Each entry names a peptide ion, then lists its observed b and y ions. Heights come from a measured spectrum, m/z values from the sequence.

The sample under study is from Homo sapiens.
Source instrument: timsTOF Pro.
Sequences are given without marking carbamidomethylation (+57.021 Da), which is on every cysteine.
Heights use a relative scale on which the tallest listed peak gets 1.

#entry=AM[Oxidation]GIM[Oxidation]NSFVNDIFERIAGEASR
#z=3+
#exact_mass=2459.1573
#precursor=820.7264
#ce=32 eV
# m/z	intensidad	asignación
389.185	0.398	b4+
430.241	0.519	y8++
590.289	0.767	y6+
624.838	1.000	y11++
650.264	0.624	b6+
862.442	0.143	y15++
905.958	0.910	y16++
988.517	0.684	y9+
1036.497	0.805	y18++
1121.550	0.699	y20++

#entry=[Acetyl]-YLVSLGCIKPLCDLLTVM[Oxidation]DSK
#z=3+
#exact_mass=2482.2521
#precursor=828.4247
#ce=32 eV
# m/z	intensidad	asignación
349.172	1.000	y3+
595.276	0.710	y5+
618.350	0.228	b5+
696.323	0.607	y6+
933.462	0.538	y16++
990.004	0.834	y17++
1033.520	0.435	y18++
1037.518	0.462	y9+

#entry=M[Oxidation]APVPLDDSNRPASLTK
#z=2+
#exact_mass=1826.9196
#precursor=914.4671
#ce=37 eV
# m/z	intensidad	asignación
415.201	1.000	b4+
448.277	0.507	y4+
512.254	0.696	b5+
616.366	0.565	y6+
740.365	0.572	b7+
772.468	0.500	y7+
855.392	0.630	b8+
973.543	0.362	y9+
1088.569	0.348	y10+
1212.568	0.406	b11+
1413.733	0.826	y13+

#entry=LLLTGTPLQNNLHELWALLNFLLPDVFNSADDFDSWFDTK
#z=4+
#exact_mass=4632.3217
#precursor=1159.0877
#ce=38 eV
# m/z	intensidad	asignación
248.160	0.447	y2+
340.259	0.652	b3+
363.187	0.255	y3+
441.307	1.000	b4+
510.256	0.390	y4+
599.376	0.383	b6+
696.335	0.589	y5+
783.367	0.376	y6+
847.852	0.830	y14++
898.394	0.482	y7+
922.507	0.291	b16++
958.025	0.390	b17++
1003.426	0.426	y17++
1014.568	0.695	b18++
1045.463	0.064	y8+
1059.968	0.468	y18++
1116.510	0.071	y19++
1201.665	0.624	b21++
1258.207	0.426	b22++
1275.516	0.354	y10+
1314.749	0.688	b23++
1346.554	0.567	y11+
1433.586	0.567	y12+
1544.843	0.560	b14+
1547.629	0.418	y13+
1694.697	0.312	y14+

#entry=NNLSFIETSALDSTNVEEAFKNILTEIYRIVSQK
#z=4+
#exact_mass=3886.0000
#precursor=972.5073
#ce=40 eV
# m/z	intensidad	asignación
229.093	0.724	b2+
342.177	1.000	b3+
429.209	0.425	b4+
461.272	0.925	y4+
576.278	0.230	b5+
689.362	0.396	b6+
919.452	0.431	b8+
1392.664	0.535	b13+

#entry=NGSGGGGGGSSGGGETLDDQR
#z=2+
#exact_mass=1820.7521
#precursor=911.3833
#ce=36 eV
# m/z	intensidad	asignación
418.204	0.702	y3+
487.190	0.496	b7+
533.231	0.503	y4+
747.363	0.376	y6+
775.297	1.000	b11+
832.318	0.738	b12+
876.406	0.986	y7+
933.427	0.603	y8+
990.449	0.468	y9+
1047.470	0.511	y10+
1134.502	0.340	y11+
1176.451	0.184	b16+

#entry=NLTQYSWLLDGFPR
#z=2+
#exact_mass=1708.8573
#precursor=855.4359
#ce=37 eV
# m/z	intensidad	asignación
228.134	0.281	b2+
272.172	0.194	y2+
329.182	0.032	b3+
419.240	0.388	y3+
457.241	0.311	b4+
476.262	0.715	y4+
591.289	0.379	y5+
620.304	0.388	b5+
704.373	1.000	y6+
707.336	0.188	b6+
817.457	0.398	y7+
893.415	0.184	b7+
1003.536	0.246	y8+
1006.499	0.168	b8+
1090.568	0.330	y9+
1119.583	0.184	b9+
1234.610	0.191	b10+
1253.631	0.152	y10+
1381.690	0.217	y11+
1482.738	0.074	y12+